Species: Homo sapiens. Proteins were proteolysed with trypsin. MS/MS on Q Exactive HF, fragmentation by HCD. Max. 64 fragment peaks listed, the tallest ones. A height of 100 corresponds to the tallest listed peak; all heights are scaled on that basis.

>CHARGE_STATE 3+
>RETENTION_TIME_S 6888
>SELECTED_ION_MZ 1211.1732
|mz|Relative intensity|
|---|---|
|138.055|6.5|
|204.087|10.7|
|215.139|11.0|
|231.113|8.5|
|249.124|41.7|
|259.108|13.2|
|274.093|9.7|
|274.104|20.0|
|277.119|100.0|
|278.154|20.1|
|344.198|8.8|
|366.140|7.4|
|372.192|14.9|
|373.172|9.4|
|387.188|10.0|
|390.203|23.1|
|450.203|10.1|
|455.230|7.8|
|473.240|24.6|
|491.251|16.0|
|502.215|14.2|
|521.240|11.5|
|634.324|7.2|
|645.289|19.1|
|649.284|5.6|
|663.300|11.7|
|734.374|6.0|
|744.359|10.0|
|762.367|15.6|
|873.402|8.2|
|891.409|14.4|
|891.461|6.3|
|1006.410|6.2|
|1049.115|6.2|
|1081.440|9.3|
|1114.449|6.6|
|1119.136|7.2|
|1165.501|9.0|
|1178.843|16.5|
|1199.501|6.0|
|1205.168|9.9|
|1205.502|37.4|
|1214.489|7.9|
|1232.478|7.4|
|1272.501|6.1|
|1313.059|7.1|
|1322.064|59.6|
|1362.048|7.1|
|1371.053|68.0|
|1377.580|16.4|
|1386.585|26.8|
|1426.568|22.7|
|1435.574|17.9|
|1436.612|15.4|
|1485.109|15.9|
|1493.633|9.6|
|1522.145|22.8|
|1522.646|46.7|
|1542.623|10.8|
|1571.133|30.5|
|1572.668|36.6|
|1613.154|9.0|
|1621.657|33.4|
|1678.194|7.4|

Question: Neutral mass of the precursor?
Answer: The value is 3630.498 Da, the product of (m/z − 1.00728) and 3.

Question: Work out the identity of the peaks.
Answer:
m/z 215.14: IT internal
m/z 249.12: a2
m/z 259.11: b2-H2O
m/z 274.10: TGD internal
m/z 277.12: b2
m/z 278.15: y2
m/z 372.19: b3-H2O
m/z 373.17: TGDV internal
m/z 387.19: EEK internal
m/z 390.20: b3
m/z 450.20: y4
m/z 473.24: b4-H2O
m/z 491.25: b4
m/z 521.24: y5
m/z 634.32: y6
m/z 645.29: b6-H2O
m/z 663.30: b6
m/z 734.37: a7
m/z 744.36: b7-H2O
m/z 762.37: b7
m/z 873.40: b8-H2O
m/z 891.41: b8
m/z 891.46: y8
m/z 1006.41: y16++
m/z 1081.44: y28+++
m/z 1114.45: y18++
m/z 1119.14: y29+++
m/z 1165.50: y20-H3PO4++
m/z 1205.17: parent-H2O+++
m/z 1205.50: parent-NH3+++
m/z 1214.49: y20++
m/z 1322.06: y23-H3PO4++
m/z 1362.05: y23-H2O++
m/z 1371.05: y23++
m/z 1485.11: y25++
m/z 1493.63: y26-H3PO4++
m/z 1522.15: y27-H3PO4++
m/z 1522.65: y27-H3PO4++ M+1
m/z 1542.62: y26++
m/z 1571.13: y27++
m/z 1572.67: y28-H3PO4++
m/z 1613.15: y28-NH3++
m/z 1621.66: y28++
m/z 1678.19: y29++

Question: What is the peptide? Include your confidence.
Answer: {"EFITGDVEPTDAESEWHS(ph)ENEEEEKLAGDMK": "95%"}